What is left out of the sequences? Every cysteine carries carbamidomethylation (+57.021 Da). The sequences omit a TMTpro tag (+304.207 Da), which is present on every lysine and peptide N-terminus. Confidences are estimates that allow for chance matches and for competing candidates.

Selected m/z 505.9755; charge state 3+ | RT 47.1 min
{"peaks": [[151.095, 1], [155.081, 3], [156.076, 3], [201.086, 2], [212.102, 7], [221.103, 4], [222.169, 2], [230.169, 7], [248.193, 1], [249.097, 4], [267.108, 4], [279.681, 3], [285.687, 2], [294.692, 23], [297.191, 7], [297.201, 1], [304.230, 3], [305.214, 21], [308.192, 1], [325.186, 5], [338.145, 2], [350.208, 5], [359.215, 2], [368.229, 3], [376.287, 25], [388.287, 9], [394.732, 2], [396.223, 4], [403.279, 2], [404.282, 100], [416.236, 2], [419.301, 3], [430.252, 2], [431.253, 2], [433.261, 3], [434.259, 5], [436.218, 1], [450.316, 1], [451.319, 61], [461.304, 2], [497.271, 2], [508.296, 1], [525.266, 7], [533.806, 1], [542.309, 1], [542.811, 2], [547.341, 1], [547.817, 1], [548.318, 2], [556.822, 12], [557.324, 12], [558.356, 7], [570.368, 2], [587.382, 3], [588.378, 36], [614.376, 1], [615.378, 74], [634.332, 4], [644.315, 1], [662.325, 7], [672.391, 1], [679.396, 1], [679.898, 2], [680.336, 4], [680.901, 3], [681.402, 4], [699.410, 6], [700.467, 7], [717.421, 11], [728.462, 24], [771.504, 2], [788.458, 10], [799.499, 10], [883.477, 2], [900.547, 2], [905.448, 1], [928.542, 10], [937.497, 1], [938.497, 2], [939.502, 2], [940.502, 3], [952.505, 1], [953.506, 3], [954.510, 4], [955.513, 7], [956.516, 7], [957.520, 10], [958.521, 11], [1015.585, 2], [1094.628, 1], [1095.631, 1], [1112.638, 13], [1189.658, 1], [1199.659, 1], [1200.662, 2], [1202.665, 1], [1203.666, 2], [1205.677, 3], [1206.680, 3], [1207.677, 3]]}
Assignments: 451.319 y1 +K, 588.378 y2 +H, 294.692 y2^2+, 717.421 y3 +E, 359.215 y3^2+, 788.458 y4 +A, 394.732 y4^2+, 1015.585 y7 +GGL, 508.296 y7^2+, 1112.638 y8 +P, 556.822 y8^2+, 404.282 b1 +V, 558.356 b3 +PG, 615.378 b4 +G, 728.462 b5 +L, 799.499 b6 +A, 928.542 b7 +E, 570.368 y2-H2O, 699.410 y3-H2O, 350.208 y3-H2O^2+, 1094.628 y8-H2O, 547.817 y8-H2O^2+, 376.287 a1, 587.382 a4, 700.467 a5, 771.504 a6, 900.547 a7, 155.081 PG internal, 201.086 AE internal, 212.102 PGG internal, 249.097 EH-H2O internal, 267.108 EH internal, 325.186 PGGL internal, 338.145 AEH internal, 396.223 PGGLA internal, 525.266 PGGLAE internal, 305.214 tag ion, 557.324 y8^2+ iso1, 1095.631 y8-H2O iso1
Putative IDs:
  VPGGLAEHK, 99%
Modifications: only the fixed ones | Mass error: -1.3 ppm | From protein: Decorin (DCN, P07585) | Protein positions: 284-292 | Observed mass: 1514.905 Da | Order not shown by the fragments: none

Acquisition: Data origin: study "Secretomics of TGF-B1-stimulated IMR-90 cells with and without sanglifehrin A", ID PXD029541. Species sampled: Homo sapiens. Recorded for this sample: strain: IMR-90; material: lung fibroblast culture supernatant (secretome); method: TMT multiplexed, Orbitrap Fusion Lumos; extract: tryptic peptides. Digest: trypsin.